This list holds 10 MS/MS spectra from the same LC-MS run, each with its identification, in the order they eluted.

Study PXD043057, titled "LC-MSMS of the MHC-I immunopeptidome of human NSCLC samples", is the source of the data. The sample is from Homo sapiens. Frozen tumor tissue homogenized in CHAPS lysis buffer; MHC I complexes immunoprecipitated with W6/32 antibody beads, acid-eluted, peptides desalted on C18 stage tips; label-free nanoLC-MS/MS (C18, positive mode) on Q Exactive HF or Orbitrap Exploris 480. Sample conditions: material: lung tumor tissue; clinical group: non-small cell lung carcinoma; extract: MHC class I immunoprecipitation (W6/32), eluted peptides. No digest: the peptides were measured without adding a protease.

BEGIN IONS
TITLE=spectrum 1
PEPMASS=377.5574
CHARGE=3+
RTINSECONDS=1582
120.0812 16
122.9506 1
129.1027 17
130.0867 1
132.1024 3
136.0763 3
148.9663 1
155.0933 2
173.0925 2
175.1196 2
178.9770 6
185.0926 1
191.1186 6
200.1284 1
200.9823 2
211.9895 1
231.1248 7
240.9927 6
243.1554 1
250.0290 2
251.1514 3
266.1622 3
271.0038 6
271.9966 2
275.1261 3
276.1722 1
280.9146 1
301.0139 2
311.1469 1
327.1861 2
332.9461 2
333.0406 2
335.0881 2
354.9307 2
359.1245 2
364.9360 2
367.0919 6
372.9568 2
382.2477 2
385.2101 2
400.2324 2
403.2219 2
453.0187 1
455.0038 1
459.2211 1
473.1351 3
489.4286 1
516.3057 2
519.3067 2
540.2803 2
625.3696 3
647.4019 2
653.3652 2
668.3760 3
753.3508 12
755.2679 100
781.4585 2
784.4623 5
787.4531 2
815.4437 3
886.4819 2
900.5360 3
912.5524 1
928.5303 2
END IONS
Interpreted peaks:
m/z 132.1024: y1 +I
m/z 382.2477: y3 +HL
m/z 519.3067: y4 +H
m/z 647.4019: y5 +K
m/z 784.4623: y6 +H
m/z 912.5524: y7 +K
m/z 886.4819: b7
m/z 191.1186: a2
m/z 120.0812: Imm-F
Call: AFKHKHHLI
Match probability: 0.90
Could also be: n/a
Modifications: none

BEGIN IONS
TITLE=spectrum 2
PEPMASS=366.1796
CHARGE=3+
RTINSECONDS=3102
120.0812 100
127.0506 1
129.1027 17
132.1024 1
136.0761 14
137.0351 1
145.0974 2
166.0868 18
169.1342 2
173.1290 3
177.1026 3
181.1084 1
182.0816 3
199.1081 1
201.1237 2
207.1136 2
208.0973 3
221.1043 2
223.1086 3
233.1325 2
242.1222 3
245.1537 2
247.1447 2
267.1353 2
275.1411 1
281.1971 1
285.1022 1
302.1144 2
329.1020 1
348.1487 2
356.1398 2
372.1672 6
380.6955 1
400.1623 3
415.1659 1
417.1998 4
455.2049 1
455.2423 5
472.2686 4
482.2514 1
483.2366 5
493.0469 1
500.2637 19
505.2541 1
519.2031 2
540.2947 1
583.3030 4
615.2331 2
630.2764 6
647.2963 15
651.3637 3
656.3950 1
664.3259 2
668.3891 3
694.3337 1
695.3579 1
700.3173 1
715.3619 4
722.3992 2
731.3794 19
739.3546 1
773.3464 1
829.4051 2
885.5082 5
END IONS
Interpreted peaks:
m/z 166.0868: y1 +F
m/z 223.1086: y2 +G
m/z 500.2637: b4
m/z 647.2963: b5 +M(+15.99)
m/z 380.6955: b6++ +I
m/z 275.1411: b2-NH3
m/z 482.2514: b4-H2O
m/z 483.2366: b4-NH3
m/z 242.1222: b4-NH3++
m/z 583.3030: b5-CH4SO
m/z 630.2764: b5-NH3
m/z 472.2686: a4
m/z 285.1022: internal HM(+15.99)
m/z 356.1398: internal AHM(+15.99)
m/z 372.1672: internal YAH
m/z 519.2031: internal YAHM(+15.99)
m/z 120.0812: Imm-F
m/z 136.0761: Imm-Y
Call: KYAHM(+15.99)INGF
Match probability: 0.99
Could also be: n/a
Modifications: oxidation on M5

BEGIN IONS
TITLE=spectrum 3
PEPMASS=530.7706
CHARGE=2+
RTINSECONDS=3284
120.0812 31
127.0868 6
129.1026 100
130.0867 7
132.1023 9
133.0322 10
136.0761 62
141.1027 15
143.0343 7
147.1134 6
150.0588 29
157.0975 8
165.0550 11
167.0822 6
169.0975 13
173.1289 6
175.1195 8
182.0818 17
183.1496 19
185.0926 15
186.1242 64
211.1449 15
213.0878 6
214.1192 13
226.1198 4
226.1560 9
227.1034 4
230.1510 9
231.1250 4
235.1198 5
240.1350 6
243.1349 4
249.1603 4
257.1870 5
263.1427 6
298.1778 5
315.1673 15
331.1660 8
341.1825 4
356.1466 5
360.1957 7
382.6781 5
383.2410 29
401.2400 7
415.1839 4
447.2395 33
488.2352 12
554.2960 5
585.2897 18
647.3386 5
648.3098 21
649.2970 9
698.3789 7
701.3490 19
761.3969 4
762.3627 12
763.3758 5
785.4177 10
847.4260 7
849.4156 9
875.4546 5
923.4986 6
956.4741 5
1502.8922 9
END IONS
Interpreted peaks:
m/z 150.0588: y1 +M
m/z 263.1427: y2 +L
m/z 360.1957: y3 +P
m/z 847.4260: y7
m/z 214.1192: b2 +NV
m/z 315.1673: b3 +T
m/z 701.3490: b6 +KEE
m/z 554.2960: b5-H2O
m/z 447.2395: b8-H2O++
m/z 186.1242: a2
m/z 356.1466: internal EEP
m/z 488.2352: internal TKEE
Call: NVTKEEPLM
Match probability: 0.99
Could also be: n/a
Modifications: none

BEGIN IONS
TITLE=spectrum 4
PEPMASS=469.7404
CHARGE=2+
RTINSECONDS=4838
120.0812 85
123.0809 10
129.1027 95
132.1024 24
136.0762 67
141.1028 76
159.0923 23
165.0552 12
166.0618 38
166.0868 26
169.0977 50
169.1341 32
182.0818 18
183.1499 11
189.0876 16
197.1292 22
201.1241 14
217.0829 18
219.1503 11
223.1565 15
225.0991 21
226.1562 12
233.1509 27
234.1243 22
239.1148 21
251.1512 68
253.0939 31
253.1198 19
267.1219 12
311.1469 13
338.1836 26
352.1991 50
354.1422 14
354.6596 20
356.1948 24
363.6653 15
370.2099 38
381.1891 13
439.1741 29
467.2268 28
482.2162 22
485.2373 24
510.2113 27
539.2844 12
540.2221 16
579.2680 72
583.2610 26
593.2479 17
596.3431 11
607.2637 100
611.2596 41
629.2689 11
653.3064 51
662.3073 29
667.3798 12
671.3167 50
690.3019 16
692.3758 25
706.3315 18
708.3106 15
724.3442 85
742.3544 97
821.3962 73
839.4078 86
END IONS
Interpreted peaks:
m/z 132.1024: y1 +L
m/z 233.1509: y2 +T
m/z 370.2099: y3 +H
m/z 485.2373: y4 +D
m/z 671.3167: y5 +W
m/z 742.3544: y6 +A
m/z 839.4078: y7 +P
m/z 197.1292: b2 +VP
m/z 706.3315: b6
m/z 352.1991: y3-H2O
m/z 467.2268: y4-H2O
m/z 653.3064: y5-H2O
m/z 724.3442: y6-H2O
m/z 821.3962: y7-H2O
m/z 169.1341: a2
m/z 354.1422: internal DHT
m/z 439.1741: internal WDH
m/z 510.2113: internal AWDH
m/z 540.2221: internal WDHT
m/z 607.2637: internal PAWDH
m/z 708.3106: internal PAWDHT
m/z 159.0923: Imm-W
Call: VPAWDHTL
Match probability: 0.99
Could also be: n/a
Modifications: none

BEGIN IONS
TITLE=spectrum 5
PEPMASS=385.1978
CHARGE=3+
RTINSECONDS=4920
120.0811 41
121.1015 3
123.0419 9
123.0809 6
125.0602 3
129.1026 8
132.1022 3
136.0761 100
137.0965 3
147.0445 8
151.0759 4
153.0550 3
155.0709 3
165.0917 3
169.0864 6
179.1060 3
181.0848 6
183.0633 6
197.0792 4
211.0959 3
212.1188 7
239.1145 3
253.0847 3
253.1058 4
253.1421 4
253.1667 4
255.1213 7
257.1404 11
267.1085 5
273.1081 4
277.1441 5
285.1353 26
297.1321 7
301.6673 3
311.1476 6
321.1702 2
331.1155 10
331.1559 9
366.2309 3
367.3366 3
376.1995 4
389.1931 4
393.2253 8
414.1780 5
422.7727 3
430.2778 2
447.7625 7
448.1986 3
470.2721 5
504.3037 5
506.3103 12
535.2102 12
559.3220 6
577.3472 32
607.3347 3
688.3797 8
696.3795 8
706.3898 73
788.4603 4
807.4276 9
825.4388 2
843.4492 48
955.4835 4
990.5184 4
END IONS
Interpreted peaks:
m/z 393.2253: y3 +RAF
m/z 506.3103: y4 +L
m/z 577.3472: y5 +A
m/z 706.3898: y6 +E
m/z 843.4492: y7 +H
m/z 990.5184: y8 +F
m/z 448.1986: b3 +YFH
m/z 376.1995: y3-NH3
m/z 688.3797: y6-H2O
m/z 825.4388: y7-H2O
m/z 239.1145: internal HE-CO
m/z 257.1404: internal FH-CO
m/z 267.1085: internal HE
m/z 285.1353: internal FH
m/z 414.1780: internal FHE
m/z 470.2721: internal EALR
m/z 120.0811: Imm-F
m/z 136.0761: Imm-Y
Call: YFHEALRAF
Match probability: 0.99
Could also be: n/a
Modifications: none

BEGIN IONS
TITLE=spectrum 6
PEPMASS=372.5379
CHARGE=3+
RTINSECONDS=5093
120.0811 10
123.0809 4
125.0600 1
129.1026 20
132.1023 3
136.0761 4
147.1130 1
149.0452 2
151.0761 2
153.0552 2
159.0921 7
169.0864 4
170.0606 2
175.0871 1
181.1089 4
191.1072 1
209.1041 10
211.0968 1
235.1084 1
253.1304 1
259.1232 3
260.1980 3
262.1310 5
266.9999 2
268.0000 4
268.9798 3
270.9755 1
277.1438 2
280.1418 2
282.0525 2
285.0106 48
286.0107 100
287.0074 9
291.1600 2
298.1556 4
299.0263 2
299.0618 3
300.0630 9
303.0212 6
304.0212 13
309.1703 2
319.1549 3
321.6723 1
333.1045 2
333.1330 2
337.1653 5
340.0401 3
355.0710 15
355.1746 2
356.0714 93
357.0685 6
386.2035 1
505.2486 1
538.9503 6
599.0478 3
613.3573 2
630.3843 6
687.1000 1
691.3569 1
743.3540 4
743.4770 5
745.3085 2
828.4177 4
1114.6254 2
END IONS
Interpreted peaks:
m/z 132.1023: y1 +L
m/z 260.1980: y2 +K
m/z 209.1041: b2 +HA
m/z 280.1418: b3 +A
m/z 505.2486: b5-H2O
m/z 253.1304: b5-H2O++
m/z 181.1089: a2
m/z 120.0811: Imm-F
m/z 159.0921: Imm-W
Call: HAAKDFWKL
Match probability: 0.90
Could also be: n/a
Modifications: none

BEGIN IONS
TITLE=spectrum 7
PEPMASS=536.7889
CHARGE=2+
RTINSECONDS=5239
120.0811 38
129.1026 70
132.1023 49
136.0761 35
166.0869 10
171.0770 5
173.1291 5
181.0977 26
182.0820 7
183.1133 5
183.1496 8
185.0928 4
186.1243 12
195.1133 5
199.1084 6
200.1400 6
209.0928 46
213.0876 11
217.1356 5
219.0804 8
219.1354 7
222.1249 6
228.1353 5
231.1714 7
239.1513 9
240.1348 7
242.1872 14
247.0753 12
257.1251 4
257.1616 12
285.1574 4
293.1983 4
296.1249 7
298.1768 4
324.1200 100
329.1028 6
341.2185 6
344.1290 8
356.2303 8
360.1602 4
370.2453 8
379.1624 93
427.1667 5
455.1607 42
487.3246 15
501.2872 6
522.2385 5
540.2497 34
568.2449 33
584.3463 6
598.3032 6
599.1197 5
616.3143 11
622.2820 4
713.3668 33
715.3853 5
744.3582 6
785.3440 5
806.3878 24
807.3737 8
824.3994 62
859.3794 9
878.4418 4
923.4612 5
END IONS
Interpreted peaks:
m/z 132.1023: y1 +L
m/z 231.1714: y2 +V
m/z 487.3246: y4 +KQ
m/z 341.2185: y3-H2O
m/z 209.0928: b2-H2O
m/z 324.1200: b3-H2O
m/z 455.1607: b4-H2O
m/z 568.2449: b5-H2O
m/z 824.3994: b7-H2O
m/z 923.4612: b8-H2O
m/z 199.1084: a2
m/z 344.1290: internal PDM
m/z 356.2303: internal KQV
m/z 360.1602: internal DMI
m/z 370.2453: internal IKQ
m/z 501.2872: internal MIKQ
m/z 713.3668: internal PDMIKQ
Call: EPDMIKQVL
Match probability: 0.90
Could also be: n/a
Modifications: none

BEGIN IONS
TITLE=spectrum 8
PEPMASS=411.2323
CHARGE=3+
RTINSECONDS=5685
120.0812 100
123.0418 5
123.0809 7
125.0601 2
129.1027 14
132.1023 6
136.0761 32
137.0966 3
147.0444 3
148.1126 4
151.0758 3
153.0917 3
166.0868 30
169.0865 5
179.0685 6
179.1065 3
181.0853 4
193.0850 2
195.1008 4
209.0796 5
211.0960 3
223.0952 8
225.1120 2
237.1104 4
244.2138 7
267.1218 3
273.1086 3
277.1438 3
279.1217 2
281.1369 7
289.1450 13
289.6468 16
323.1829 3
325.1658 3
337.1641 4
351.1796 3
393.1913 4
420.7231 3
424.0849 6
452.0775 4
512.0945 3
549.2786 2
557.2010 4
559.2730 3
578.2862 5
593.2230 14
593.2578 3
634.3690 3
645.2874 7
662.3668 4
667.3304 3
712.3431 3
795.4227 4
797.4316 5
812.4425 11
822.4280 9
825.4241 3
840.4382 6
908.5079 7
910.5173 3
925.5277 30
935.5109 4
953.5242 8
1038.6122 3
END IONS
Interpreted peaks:
m/z 166.0868: y1 +F
m/z 840.4382: b6
m/z 420.7231: b6++
m/z 953.5242: b7 +L
m/z 822.4280: b6-H2O
m/z 935.5109: b7-H2O
m/z 812.4425: a6
m/z 925.5277: a7
m/z 549.2786: internal YRQT
m/z 120.0812: Imm-F
m/z 136.0761: Imm-Y
Call: KYYRQTLLF
Match probability: 0.90
Could also be: n/a
Modifications: none

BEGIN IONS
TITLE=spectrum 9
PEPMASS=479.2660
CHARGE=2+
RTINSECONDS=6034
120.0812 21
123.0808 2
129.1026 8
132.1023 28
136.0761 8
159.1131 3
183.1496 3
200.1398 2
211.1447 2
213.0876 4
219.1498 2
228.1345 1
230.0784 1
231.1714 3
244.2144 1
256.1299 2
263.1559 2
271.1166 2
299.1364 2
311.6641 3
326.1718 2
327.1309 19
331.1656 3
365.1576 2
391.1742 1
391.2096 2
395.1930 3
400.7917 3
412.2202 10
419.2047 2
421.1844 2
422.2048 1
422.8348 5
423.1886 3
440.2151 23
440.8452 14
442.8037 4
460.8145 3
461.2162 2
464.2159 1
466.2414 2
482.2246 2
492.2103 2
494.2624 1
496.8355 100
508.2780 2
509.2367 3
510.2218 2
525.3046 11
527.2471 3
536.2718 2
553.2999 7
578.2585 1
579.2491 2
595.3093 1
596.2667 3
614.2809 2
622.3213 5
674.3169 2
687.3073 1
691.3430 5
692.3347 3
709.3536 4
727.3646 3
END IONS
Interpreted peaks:
m/z 132.1023: y1 +L
m/z 231.1714: y2 +V
m/z 211.1447: b2 +LP
m/z 326.1718: b3 +D
m/z 440.2151: b4 +N
m/z 553.2999: b5 +I
m/z 727.3646: b7 +SS
m/z 422.2048: b4-H2O
m/z 423.1886: b4-NH3
m/z 536.2718: b5-NH3
m/z 622.3213: b6-H2O
m/z 709.3536: b7-H2O
m/z 183.1496: a2
m/z 412.2202: a4
m/z 525.3046: a5
m/z 327.1309: internal PDN
m/z 527.2471: internal PDNIS
m/z 614.2809: internal PDNISS
Call: LPDNISSVL
Match probability: 0.99
Could also be: n/a
Modifications: none

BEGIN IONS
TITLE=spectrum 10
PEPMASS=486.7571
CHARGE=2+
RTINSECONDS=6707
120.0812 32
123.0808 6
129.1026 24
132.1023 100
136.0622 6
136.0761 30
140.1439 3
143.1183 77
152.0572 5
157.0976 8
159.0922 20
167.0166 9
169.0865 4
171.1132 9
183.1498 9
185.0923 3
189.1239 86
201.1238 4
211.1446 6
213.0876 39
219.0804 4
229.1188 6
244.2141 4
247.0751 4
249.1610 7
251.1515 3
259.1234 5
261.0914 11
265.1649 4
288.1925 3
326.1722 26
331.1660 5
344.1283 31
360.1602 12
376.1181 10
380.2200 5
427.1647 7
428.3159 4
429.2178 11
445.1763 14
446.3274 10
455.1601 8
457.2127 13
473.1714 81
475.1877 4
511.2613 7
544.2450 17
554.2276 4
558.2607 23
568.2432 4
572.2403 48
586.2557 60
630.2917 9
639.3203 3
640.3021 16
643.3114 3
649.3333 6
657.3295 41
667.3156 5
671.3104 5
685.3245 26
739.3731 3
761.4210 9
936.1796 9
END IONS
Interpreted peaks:
m/z 132.1023: y1 +L
m/z 189.1239: y2 +G
m/z 288.1925: y3 +V
m/z 211.1446: b2 +LP
m/z 326.1722: b3 +D
m/z 457.2127: b4 +M
m/z 586.2557: b5 +E
m/z 685.3245: b6 +V
m/z 171.1132: y2-H2O
m/z 568.2432: b5-H2O
m/z 667.3156: b6-H2O
m/z 183.1498: a2
m/z 429.2178: a4
m/z 558.2607: a5
m/z 657.3295: a6
m/z 344.1283: internal PDM
m/z 360.1602: internal MEV
m/z 376.1181: internal DME
m/z 473.1714: internal PDME
m/z 475.1877: internal DMEV
m/z 572.2403: internal PDMEV
m/z 671.3104: internal PDMEVV
Call: LPDMEVVGL
Match probability: 0.99
Could also be: n/a
Modifications: none